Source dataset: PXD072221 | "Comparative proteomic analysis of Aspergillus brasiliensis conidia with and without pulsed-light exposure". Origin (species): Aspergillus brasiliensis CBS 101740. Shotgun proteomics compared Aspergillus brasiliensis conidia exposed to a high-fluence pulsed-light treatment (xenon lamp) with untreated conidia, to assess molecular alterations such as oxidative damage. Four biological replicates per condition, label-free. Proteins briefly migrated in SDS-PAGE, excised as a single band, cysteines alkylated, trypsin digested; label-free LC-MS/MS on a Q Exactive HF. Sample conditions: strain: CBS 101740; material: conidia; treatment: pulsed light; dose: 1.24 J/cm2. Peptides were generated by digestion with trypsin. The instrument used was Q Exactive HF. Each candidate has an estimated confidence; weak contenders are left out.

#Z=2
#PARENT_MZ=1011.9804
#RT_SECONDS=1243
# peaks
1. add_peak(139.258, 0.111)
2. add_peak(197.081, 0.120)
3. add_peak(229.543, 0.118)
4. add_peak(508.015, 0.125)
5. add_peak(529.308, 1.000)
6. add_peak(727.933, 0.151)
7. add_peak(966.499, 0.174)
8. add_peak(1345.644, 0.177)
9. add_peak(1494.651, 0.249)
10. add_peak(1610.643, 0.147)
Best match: AETFTQEYSGHKDPSAVR (60%)
Measured neutral mass: 2021.946 Da
Matched peaks: 529.308 y5 | 1494.651 b13 | 1345.644 y12 | 966.499 y9